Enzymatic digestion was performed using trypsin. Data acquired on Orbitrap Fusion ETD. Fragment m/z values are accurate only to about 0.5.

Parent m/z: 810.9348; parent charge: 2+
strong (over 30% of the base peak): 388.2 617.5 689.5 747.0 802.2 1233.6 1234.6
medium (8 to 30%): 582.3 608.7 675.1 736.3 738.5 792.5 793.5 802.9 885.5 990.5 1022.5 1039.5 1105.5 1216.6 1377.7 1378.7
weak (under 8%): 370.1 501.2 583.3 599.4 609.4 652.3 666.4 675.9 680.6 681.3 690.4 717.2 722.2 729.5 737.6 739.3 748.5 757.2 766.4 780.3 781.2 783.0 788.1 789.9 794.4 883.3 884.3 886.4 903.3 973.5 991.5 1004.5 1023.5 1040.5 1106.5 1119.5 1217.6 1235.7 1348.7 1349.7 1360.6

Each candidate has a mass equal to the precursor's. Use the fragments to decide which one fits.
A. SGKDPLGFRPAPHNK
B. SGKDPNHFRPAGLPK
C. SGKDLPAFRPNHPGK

Best fit: B

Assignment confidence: 99%
Ions assigned: y6+ (582.3), y7+ (738.5), y8+ (885.5), y9+ (1022.5), y11+ (1233.6), y11++ (617.5), y12+ (1348.7), y12++ (675.1), b4+ (388.2), b7+ (736.3), b8+ (883.3), b9+ (1039.5), b13+ (1377.7), b13++ (689.5), y11-NH3+ (1216.6), b4-H2O+ (370.1), b13-NH3+ (1360.6), a13+ (1349.7), prec-H2O++ (802.2), prec-NH3++ (802.9), y6+ isotope (583.3), y7+ isotope (739.3), b8+ isotope (884.3), y8+ isotope (886.4), y9+ isotope (1023.5), b9+ isotope (1040.5), y11-NH3+ isotope (1217.6), y11+ isotope (1234.6), b13+ isotope (1378.7)